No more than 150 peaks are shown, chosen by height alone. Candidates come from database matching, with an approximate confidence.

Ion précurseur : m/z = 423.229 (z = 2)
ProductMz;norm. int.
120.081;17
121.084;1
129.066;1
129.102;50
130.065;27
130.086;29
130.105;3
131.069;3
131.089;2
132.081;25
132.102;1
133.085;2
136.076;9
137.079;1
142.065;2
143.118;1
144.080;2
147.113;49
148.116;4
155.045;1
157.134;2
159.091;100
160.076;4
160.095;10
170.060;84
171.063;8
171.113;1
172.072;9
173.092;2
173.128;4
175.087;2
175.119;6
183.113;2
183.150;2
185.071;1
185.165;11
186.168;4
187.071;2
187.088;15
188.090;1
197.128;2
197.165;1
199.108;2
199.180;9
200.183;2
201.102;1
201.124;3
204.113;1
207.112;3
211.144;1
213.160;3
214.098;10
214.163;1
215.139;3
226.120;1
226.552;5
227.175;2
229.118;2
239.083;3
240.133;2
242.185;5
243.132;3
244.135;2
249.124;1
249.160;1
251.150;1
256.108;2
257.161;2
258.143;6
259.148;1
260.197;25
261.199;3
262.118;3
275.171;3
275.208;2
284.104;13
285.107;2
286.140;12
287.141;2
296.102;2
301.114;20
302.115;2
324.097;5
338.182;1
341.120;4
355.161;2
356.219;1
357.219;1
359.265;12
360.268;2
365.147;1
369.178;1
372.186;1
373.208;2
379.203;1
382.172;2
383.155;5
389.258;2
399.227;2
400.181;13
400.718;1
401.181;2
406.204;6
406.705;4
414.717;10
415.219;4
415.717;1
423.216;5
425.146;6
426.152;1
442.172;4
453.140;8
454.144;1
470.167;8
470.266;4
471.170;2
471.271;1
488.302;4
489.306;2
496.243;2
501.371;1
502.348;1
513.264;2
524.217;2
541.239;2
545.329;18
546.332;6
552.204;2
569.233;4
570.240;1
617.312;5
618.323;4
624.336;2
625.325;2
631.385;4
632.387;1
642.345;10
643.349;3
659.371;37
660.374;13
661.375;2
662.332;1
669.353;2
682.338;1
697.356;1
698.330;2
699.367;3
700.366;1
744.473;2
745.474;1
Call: WNGEVLK (very high)
Modifications: none; Formula: C39H60N10O11; Explained intensity: 51%; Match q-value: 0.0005; Source protein: ABC-type dipeptide transport system, periplasmic component (Ferpe_0761, H9UBI5); Protein positions: 431-437; Species: Fervidobacterium pennivorans; Cleavage: one end was not made by the enzyme; Residues whose order the peaks leave open: G3-E4
Explained peaks:
| m/z | ion |
|---|---|
| 147.113 | y1 |
| 260.197 | y2 |
| 359.265 | y3 |
| 545.329 | y5 |
| 659.371 | y6 |
| 129.102 | y1-H2O |
| 130.086 | y1-NH3 |
| 242.185 | y2-H2O |
| 642.345 | y6-NH3 |
| 284.104 | b2-NH3 |
| 341.120 | b3-NH3 |
| 470.167 | b4-NH3 |
| 569.233 | b5-NH3 |
| 414.717 | p-NH3++ |
| 286.140 | internal-GEV |
| 301.114 | internal-NGE |
| 399.227 | internal-GEVL |
| 400.181 | internal-NGEV |
| 159.091 | imm W |
| 130.105 | y1-H2O iso1 |
| 131.089 | y1-NH3 iso1 |
| 148.116 | y1 iso1 |
| 160.095 | imm W iso1 |
| 261.199 | y2 iso1 |
| 285.107 | b2-NH3 iso1 |
| 287.141 | internal-GEV iso1 |
| 302.115 | internal-NGE iso1 |
| 360.268 | y3 iso1 |
| 401.181 | internal-NGEV iso1 |
| 415.219 | p-NH3++ iso1 |
| 415.717 | p-NH3++ iso2 |
| 471.170 | b4-NH3 iso1 |
| 546.332 | y5 iso1 |
| 570.240 | b5-NH3 iso1 |
| 643.349 | y6-NH3 iso1 |
| 660.374 | y6 iso1 |
| 661.375 | y6 iso2 |

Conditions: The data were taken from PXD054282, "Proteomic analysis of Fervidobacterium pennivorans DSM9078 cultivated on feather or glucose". The sample originates from Fervidobacterium pennivorans DSM 9078. Recorded for this sample: strain: DSM 9078; genome: CP003260. Cleaved with trypsin. Spectra were acquired on Orbitrap Exploris 480.